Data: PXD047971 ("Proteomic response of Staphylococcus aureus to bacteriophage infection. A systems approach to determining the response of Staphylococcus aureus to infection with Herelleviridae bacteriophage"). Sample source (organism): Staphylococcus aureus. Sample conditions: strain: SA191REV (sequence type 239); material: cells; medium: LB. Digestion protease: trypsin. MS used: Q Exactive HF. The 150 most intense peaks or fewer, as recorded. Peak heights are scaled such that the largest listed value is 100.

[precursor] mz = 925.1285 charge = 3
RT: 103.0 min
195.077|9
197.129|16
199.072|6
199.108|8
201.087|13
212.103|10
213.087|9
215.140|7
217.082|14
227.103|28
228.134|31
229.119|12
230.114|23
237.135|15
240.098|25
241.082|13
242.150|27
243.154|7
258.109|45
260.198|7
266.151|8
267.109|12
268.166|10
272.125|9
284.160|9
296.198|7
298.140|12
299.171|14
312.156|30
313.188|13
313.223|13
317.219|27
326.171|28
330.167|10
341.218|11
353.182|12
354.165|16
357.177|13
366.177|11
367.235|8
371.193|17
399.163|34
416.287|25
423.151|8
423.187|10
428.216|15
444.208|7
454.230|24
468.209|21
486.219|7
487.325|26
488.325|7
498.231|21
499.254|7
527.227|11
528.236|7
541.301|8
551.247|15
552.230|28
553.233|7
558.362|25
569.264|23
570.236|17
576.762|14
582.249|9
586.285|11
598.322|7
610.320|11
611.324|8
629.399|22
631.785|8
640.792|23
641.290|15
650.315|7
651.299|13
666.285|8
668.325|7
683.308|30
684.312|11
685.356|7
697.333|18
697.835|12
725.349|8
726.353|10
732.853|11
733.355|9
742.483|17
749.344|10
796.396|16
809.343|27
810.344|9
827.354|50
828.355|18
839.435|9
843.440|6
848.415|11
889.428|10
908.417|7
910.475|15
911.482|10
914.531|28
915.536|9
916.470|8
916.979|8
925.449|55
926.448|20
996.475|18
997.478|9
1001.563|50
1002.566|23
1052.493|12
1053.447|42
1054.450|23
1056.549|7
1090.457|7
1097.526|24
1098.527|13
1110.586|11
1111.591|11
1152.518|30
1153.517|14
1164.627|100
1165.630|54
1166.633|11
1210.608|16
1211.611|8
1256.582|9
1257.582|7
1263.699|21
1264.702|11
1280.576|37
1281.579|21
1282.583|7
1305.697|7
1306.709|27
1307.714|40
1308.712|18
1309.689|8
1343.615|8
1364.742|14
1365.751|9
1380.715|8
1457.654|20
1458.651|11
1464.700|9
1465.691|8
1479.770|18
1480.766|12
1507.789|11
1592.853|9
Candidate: VHETDTGSPEVQIAVLTAEINAVNEH - 0.99
Elemental formula: C118H189N33O44 | Theoretical neutral mass: 2772.3566 Da | Matched intensity: 32% | Backbone bonds with an ion: 16 of 25 | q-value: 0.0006 | From protein: Small ribosomal subunit protein uS15 (rpsO, Q99UJ9) | Protein positions: 17-42 | Taxon: Staphylococcus aureus | Specificity: one end was not made by the enzyme | Stretches of unproven order: V1-H2, T4-D5, T6-S8, P9-E10, A18-E19, I20-N21, N24-H26
Peak assignments: 399.163 = y3, 498.231 = y4, 569.264 = y5, 796.396 = y7, 996.475 = y9, 1097.526 = y10, 1210.608 = y11, 1380.715 = y13, 237.135 = b2, 366.177 = b3, 582.249 = b5, 827.354 = b8, 1053.447 = b10, 527.227 = b10^2, 1152.518 = b11, 576.762 = b11^2, 1280.576 = b12, 640.792 = b12^2, 697.333 = b13^2, 1464.700 = b14, 732.853 = b14^2, 267.109 = y2-H2O, 666.285 = y6-NH3, 908.417 = y8-NH3, 809.343 = b8-H2O, 631.785 = b12-H2O^2, 299.171 = internal INA, 313.188 = internal QIA, 326.171 = internal PEV, 341.218 = internal VQI, 357.177 = internal EVQ, 428.216 = internal AEIN, 454.230 = internal PEVQ, 641.290 = b12^2 M+1, 697.835 = b13^2 M+1, 733.355 = b14^2 M+1, 810.344 = b8-H2O M+1, 828.355 = b8 M+1, 997.478 = y9 M+1, 1054.450 = b10 M+1, 1098.527 = y10 M+1, 1153.517 = b11 M+1, 1211.611 = y11 M+1, 1281.579 = b12 M+1, 1282.583 = b12 M+2, 1465.691 = b14 M+1